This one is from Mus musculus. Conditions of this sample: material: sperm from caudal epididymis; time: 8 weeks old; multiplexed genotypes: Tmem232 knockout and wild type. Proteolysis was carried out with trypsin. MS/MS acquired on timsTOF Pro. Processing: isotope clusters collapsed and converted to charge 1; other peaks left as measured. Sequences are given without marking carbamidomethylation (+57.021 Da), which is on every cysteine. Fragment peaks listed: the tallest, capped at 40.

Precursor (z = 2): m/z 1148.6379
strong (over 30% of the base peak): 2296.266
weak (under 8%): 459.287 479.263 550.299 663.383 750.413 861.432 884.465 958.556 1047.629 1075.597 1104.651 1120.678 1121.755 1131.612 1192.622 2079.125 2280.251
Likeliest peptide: LVHEALSEELAGPVHALAIQAK, probability 90%
Mods: none; Calculated monoisotopic mass: 2295.2587 Da; Precursor error: +1.1 ppm; Share of listed intensity explained: 93%; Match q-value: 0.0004; Species: Mus musculus; Measured neutral mass: 2295.261 Da; Order taken from the database: L1-E4, E8-A11, P13-A18, I19-Q20
Labelled peaks: 459.287: y4, 479.263: b4, 550.299: b5, 663.383: b6, 750.413: b7, 1047.629: y10, 1075.597: b21(2+), 1104.651: y11, 1192.622: b11, 2079.125: b20, 2296.266: precursor